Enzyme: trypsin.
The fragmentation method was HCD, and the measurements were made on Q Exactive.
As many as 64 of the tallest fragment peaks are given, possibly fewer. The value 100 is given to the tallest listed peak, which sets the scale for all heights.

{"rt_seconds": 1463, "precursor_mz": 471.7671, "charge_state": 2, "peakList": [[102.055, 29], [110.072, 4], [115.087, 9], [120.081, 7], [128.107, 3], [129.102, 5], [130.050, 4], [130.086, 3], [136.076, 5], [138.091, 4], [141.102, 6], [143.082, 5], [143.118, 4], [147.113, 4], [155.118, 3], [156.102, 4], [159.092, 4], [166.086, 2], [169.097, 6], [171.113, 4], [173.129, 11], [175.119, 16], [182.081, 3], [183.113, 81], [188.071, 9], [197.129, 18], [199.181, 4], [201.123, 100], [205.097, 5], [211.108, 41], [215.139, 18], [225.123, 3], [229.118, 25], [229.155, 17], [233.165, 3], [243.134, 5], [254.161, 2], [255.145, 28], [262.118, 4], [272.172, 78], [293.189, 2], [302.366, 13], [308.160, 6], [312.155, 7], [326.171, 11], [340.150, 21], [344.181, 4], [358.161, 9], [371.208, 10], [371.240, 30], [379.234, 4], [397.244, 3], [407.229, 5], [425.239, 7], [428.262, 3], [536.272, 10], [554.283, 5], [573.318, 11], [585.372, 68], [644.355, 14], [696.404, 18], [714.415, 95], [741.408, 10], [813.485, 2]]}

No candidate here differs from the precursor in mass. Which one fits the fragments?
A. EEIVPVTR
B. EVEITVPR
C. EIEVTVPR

Option B, EVEITVPR. Matched b and y ions: 2 for A, 9 for B and 5 for C.

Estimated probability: 0.99
Assigned peaks: 175.12 (y1), 272.17 (y2), 371.24 (y3), 585.37 (y5), 293.19 (y5^2), 714.42 (y6), 813.49 (y7), 229.12 (b2), 358.16 (b3), 254.16 (y2-H2O), 255.15 (y2-NH3), 696.40 (y6-H2O), 211.11 (b2-H2O), 340.15 (b3-H2O), 554.28 (b5-H2O), 102.06 (a1), 201.12 (a2), 197.13 (internal VP), 215.14 (internal IT), 225.12 (internal EI-H2O), 243.13 (internal EI), 326.17 (internal EIT-H2O), 344.18 (internal EIT)